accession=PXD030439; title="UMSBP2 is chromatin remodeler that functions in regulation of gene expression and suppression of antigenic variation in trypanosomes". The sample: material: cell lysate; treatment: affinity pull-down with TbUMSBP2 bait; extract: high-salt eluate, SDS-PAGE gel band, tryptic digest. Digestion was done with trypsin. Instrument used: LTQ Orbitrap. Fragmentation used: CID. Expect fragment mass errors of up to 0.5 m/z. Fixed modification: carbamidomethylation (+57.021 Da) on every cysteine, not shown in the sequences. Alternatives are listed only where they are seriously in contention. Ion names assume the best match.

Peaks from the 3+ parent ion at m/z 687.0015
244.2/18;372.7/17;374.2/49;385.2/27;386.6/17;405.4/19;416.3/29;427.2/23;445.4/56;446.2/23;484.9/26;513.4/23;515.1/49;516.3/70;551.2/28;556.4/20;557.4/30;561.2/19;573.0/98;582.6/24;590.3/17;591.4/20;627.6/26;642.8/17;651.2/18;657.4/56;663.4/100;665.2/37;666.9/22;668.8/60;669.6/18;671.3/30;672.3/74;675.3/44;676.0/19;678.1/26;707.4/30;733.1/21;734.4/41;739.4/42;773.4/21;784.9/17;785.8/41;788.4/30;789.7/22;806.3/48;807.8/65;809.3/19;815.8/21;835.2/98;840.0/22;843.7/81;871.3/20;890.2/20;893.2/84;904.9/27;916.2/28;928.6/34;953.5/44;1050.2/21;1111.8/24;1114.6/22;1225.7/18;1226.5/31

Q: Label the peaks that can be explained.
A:
663.4  y6
893.2  b19^2+
843.7  b18^2+
516.3  y5
807.8  b17^2+
445.4  y4
374.2  y3
806.3  b9
953.5  b10
734.4  y7
788.4  b9-18
707.4  b8
416.3  b5
627.6  y12^2+
446.2  y4 13C
556.4  b12^2+

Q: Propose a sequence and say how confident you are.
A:
* GGADDGYAVFSALTAM(+15.99)AAVQK 99%

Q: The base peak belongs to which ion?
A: The annotation at m/z 663.4 is y6, which stands for the last 6 residues (MAAVQK), charge 1+.